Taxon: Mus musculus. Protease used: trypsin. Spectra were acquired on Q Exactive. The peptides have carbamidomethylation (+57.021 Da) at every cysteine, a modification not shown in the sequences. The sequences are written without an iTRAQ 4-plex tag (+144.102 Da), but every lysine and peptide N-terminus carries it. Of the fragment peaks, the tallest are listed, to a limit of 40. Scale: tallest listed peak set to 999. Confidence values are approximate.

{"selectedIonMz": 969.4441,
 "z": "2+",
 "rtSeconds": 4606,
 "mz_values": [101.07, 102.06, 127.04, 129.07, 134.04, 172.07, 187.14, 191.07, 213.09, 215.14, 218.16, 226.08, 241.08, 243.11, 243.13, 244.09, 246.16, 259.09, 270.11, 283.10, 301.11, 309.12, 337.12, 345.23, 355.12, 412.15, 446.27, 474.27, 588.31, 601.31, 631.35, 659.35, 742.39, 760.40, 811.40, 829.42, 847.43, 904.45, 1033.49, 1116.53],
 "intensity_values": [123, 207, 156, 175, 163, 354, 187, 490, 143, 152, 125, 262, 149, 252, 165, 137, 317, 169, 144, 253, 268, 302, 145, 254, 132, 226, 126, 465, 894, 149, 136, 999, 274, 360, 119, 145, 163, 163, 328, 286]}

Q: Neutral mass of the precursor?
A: With 1.00728 as the proton mass, (m/z − 1.00728) × 2 = 1936.874 Da.

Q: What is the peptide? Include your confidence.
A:
1) TVENATSGETLEENGAGD: confident

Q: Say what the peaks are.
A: {"GA-CO internal": 101.07, "Imm-E": 102.06, "GA internal": 129.07, "y1": 134.04, "NG internal": 172.07, "TL-CO internal": 187.14, "y2": 191.07, "TL internal": 215.14, "a1": 218.16, "EE-H2O internal": 241.08, "NGA internal": 243.11, "LE internal": 243.13, "y3-H2O": 244.09, "b1": 246.16, "EE internal": 259.09, "y4-H2O": 301.11, "b2": 345.23, "a3": 446.27, "b3": 474.27, "b4": 588.31, "a5": 631.35, "b5": 659.35, "b6-H2O": 742.39, "b6": 760.40, "b7-H2O": 829.42, "b7": 847.43, "b8": 904.45, "b9": 1033.49, "b10-H2O": 1116.53}

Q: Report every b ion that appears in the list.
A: b1, b2, b3, b4, b5, b6, b7, b8 and b9.

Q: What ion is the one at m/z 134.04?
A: m/z 134.04 is due to y1, that is, the last residue (D), charge 1+.

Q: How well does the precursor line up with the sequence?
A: theoretical_mz=969.4383; error=+6.0 ppm.